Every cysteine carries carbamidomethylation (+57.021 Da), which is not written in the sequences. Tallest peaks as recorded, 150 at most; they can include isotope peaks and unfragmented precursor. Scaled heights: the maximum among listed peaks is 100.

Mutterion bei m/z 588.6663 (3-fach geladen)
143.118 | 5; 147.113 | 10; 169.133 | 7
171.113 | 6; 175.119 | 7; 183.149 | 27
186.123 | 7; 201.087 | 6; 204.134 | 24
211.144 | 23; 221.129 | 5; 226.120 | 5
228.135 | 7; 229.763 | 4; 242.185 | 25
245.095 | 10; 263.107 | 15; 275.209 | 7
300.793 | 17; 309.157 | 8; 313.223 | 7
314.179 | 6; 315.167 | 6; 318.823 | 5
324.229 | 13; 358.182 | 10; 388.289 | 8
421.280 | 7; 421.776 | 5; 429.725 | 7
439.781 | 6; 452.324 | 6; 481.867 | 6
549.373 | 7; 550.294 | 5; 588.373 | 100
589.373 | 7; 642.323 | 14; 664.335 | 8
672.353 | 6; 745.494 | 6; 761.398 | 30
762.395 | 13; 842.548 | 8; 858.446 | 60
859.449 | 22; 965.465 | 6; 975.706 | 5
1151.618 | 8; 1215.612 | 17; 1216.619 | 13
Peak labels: 147.113: y1+ +K, 204.134: y2+ +G, 550.294: y5+ +AFQ, 664.335: y6+ +N, 761.398: y7+ +P, 858.446: y8+ +P, 429.725: y8++, 1215.612: y11+ +PM[Oxidation]L, 672.353: y12++ +K, 421.280: b4+, 549.373: b5+ +K, 186.123: y2-H2O+, 314.179: y3-H2O+, 315.167: y3-NH3+, 1151.618: y11-CH4SO+, 842.548: b8-CH4SO+, 309.157: int. PPN, 324.229: int. PIL, 452.324: int. PILK, 762.395: y7+ iso1, 859.449: y8+ iso1, 1216.619: y11+ iso1
Top candidate: PPILKPM[Oxidation]LPPNAFQGK
Confidence: 95%
Chemical formula: C83H134N20O20S; Calculated monoisotopic mass: 1762.9804 Da; Error: -1.9 ppm; Protein match: 2,4-dienoyl-CoA reductase [(3E)-enoyl-CoA-producing], mitochondrial (Decr1, Q64591); Precursor neutral mass: 1762.977 Da; Termini: one end was not made by the enzyme; Residues the ladder does not order: P1-L4, P6-L8, A12-Q14

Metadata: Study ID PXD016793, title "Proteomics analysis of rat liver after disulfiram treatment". Sample from Rattus norvegicus. The sample: strain: Sprague-Dawley; material: liver; treatment: none (standard diet alone); dose: 0 mg/kg body weight; medium: standard diet; time: 12 weeks. The protease here was trypsin. Run on Q Exactive, fragmented with HCD.